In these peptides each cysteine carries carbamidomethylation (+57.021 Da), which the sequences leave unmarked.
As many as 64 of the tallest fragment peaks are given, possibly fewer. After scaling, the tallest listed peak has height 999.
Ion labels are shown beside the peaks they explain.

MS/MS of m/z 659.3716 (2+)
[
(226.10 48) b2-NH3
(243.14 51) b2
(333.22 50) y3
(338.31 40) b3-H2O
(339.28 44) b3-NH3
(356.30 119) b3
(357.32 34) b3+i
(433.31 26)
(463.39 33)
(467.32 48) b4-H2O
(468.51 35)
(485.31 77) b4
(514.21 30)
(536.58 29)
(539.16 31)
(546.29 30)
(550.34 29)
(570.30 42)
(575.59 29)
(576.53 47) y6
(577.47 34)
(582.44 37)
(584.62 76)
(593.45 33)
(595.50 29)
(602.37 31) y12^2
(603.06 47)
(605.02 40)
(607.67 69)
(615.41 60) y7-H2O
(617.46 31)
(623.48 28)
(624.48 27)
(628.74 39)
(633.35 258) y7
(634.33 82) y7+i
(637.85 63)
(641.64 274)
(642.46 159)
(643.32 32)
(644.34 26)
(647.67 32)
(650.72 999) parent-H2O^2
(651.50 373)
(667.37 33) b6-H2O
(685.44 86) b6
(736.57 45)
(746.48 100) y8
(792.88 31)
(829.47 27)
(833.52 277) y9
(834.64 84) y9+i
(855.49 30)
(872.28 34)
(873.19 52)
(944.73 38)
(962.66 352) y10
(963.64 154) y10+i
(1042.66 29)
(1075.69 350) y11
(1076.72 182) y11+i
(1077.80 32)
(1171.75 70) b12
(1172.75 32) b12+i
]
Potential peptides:
#1 NKLESLGGSVSVK (confidence 99%)
Modified residues: none
Monoisotopic mass: 1316.7300 Da
Precursor mass error: -1.0 ppm
Share of listed intensity explained: 64%
Bonds covered: 9 of 12
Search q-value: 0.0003
Taxon: Bacillus subtilis
Stretches of unproven order: G8-V10, S11-V12

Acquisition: The analysed material came from Bacillus subtilis subsp. subtilis str. 168. Recorded for this sample: strain: 168 trp+; material: cells; extract: trypsin digest; method: LTQ Orbitrap Elite, CID. The digestion used trypsin. Fragmentation method: CID. The fragment scans are low resolution (about ±0.5 m/z).